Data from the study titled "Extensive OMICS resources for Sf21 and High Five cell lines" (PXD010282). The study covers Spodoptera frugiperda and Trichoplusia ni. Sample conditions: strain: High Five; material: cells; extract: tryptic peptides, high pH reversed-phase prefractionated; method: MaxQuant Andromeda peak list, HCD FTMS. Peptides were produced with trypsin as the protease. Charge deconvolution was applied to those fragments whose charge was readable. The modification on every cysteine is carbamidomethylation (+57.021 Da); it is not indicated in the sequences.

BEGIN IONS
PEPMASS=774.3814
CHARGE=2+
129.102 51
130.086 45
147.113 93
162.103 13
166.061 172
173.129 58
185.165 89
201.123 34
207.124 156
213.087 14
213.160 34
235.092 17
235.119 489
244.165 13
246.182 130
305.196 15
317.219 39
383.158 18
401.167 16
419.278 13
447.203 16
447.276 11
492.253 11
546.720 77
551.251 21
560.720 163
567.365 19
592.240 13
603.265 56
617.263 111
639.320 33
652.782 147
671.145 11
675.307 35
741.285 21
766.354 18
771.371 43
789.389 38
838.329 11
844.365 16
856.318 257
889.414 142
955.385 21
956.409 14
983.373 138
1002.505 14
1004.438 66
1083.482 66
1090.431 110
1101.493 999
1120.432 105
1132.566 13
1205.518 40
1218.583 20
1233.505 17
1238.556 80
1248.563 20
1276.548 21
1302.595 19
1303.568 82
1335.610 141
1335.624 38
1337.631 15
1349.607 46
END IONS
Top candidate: LVPHPN(+0.98)SYFMDVK
Estimated probability: 99%
PTMs: deamidation on N6 | Chemical formula: C72H106N16O20S | Intensity explained: 56% | Bonds covered: 9 of 12 | Protein: 40S ribosomal protein S27 (LOC118278112, Q962Q3) | Species: Spodoptera frugiperda | Neutral mass: 1546.748 Da
Marked peaks:
- 129.102: y1-H2O
- 130.086: y1-NH3
- 147.113: y1
- 185.165: a2
- 207.124: int PH-CO
- 213.087: int PN(+0.98)
- 213.160: b2
- 235.119: int PH
- 246.182: y2
- 419.278: a4
- 447.203: int PHPN(+0.98)
- 447.276: b4
- 492.253: y4
- 551.251: y9 2+
- 639.320: y5
- 889.414: y7
- 1004.438: y8
- 1083.482: y9-H2O
- 1101.493: y9
- 1238.556: y10
- 1302.595: b11
- 1335.610: y11